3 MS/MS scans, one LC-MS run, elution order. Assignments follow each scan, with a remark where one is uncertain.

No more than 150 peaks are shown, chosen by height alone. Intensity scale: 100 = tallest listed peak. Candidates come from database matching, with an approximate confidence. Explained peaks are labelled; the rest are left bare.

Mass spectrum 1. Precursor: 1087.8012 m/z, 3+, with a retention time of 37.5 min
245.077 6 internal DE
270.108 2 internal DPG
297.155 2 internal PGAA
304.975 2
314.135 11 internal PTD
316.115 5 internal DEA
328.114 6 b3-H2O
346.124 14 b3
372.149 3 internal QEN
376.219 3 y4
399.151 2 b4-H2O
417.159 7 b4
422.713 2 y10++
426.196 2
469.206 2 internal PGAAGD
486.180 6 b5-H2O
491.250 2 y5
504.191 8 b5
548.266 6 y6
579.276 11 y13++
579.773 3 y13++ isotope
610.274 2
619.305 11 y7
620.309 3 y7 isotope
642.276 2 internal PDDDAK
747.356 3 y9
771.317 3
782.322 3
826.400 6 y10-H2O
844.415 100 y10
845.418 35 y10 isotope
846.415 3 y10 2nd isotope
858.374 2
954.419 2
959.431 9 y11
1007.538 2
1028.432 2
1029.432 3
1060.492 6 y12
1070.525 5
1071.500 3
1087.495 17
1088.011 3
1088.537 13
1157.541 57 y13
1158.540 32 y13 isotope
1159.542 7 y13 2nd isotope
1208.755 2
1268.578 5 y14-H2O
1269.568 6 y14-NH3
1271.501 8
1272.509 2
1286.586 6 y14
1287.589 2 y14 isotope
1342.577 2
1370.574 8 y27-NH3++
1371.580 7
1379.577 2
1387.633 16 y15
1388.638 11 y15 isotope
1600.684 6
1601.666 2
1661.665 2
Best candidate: TDEASPDDDAKEEQENVTEPTDPGAAGDATGK selected as M+1
Confidence: likely
Other contenders: n/a

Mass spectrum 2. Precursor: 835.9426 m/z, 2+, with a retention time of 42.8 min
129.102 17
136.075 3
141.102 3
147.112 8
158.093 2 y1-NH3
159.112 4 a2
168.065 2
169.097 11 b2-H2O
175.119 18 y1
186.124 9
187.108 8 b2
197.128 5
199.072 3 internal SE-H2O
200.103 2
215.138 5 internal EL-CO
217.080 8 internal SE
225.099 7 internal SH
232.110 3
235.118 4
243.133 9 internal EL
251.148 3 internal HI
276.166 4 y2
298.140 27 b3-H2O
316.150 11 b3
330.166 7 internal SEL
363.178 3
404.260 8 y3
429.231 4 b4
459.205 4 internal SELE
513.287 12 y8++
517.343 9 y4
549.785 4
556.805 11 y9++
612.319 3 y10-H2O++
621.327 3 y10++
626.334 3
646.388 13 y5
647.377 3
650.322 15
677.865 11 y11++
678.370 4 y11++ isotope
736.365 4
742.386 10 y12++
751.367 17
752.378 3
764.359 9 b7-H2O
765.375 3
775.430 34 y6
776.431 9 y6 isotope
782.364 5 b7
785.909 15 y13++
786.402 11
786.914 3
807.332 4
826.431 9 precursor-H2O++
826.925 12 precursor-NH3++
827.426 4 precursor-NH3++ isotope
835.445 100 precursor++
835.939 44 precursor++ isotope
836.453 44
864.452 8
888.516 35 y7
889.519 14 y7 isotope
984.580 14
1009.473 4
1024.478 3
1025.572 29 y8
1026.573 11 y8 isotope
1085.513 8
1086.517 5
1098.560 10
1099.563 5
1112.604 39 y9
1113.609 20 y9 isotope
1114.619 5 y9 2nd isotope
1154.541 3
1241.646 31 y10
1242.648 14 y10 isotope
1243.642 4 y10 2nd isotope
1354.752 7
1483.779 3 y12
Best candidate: VSELESHIEELKTR selected as M+1
Confidence: near certain
Other contenders: n/a
Explained intensity: 73%
Backbone bonds with an ion: 13 of 13

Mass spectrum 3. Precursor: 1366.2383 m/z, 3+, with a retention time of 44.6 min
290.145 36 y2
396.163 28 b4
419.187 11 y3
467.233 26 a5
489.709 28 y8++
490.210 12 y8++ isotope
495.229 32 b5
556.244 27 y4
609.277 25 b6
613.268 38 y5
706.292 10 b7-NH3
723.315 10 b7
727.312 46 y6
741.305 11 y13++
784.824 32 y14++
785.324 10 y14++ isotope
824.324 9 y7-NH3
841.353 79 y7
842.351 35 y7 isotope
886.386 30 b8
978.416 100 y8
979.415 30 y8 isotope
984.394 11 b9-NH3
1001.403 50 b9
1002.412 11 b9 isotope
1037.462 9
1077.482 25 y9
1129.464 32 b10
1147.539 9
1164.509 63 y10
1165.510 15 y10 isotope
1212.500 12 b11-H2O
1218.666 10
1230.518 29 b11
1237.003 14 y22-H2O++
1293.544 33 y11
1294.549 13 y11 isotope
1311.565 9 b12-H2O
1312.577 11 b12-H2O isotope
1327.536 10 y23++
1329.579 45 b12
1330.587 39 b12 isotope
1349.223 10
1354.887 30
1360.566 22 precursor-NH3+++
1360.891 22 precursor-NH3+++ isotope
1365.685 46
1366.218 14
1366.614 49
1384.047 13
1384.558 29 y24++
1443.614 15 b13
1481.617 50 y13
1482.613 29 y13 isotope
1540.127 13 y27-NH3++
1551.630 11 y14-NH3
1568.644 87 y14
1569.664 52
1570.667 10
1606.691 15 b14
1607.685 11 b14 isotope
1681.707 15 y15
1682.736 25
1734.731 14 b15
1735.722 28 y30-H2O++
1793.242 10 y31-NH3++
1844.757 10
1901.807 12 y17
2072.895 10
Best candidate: HSGNVNNYDQTVNYQC(cam)EGN(deam)GYISGMESVHNNGHEDR
Confidence: toss-up
Other contenders: HSGNVNNYDQTVNYQC(cam)EGNGYISGMESVHNNGHEDR selected as M+1 - long shot

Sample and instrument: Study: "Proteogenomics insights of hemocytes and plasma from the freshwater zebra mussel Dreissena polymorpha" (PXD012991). The sample was prepared from Dreissena polymorpha. Protein digestion was performed with trypsin. Instrument = Q Exactive.